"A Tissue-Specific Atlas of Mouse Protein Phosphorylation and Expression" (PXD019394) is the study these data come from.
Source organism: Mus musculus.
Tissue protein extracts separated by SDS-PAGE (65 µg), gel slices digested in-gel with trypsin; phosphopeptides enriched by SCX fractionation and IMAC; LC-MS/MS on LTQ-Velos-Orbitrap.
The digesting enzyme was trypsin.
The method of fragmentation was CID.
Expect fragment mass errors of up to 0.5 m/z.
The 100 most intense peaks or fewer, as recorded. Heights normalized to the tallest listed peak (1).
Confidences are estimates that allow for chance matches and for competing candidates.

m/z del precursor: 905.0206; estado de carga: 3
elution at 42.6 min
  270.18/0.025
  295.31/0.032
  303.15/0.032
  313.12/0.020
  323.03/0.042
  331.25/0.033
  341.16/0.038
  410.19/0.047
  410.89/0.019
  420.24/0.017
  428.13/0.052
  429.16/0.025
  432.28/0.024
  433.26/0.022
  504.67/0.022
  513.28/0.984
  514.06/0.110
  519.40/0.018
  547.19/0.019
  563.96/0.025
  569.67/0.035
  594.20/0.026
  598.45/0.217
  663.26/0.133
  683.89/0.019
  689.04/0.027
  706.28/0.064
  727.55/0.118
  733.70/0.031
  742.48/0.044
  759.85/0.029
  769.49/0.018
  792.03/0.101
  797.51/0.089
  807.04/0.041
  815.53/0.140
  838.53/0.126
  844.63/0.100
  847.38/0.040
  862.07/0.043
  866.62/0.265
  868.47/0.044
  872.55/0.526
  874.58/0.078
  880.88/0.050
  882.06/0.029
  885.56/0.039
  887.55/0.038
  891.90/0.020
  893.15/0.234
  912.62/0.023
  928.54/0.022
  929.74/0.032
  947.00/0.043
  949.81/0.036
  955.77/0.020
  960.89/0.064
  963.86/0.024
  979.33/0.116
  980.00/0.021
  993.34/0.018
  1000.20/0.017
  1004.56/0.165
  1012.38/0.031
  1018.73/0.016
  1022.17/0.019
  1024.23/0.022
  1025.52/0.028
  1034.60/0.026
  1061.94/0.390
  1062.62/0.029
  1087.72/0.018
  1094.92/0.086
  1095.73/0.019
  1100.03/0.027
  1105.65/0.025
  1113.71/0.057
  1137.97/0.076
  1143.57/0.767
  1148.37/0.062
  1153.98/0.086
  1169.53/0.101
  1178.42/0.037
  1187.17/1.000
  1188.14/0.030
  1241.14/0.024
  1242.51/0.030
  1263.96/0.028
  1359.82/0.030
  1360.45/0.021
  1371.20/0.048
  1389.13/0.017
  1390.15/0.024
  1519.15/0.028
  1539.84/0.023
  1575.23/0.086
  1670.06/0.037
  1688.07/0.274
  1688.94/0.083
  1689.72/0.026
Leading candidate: (pyro)-QASASYDS(ph)EEEEEGLPMSYDEKR
Match confidence: 99%
Could also be: -
Calculated mass: 2712.0422 Da
Backbone bonds with an ion: 12 of 22
Source protein: Bromodomain-containing protein 3 (Brd3, Q8K2F0)
Position in protein: 557-579
Taxon: Mus musculus
Neutral mass: 2712.040 Da
Residues the ladder does not order: Q1-S3, S8-E11, G14-L15, S18-D20, E21-R23
Ion assignments: 270.18 b3 | 341.16 b4 | 410.19 b5-H2O | 428.13 b5 | 432.28 y3 | 513.28 y8^2 | 598.45 y10^2 | 663.26 y11^2 | 706.28 b7 | 727.55 y12^2 | 759.85 b13^2 | 792.03 y13^2 or y19^3 | 797.51 y6 | 815.53 y20^3 | 838.53 y21-H2O^3 | 844.63 b16-H3PO4^2 or y21^3 | 872.55 prec-H3PO4^3 | 893.15 b16^2 | 928.54 y7 | 1004.56 y16^2 | 1025.52 y8 | 1061.94 y17^2 | 1094.92 y18-H3PO4^2 | 1143.57 y18^2 | 1187.17 y19^2 | 1242.51 b11-H2O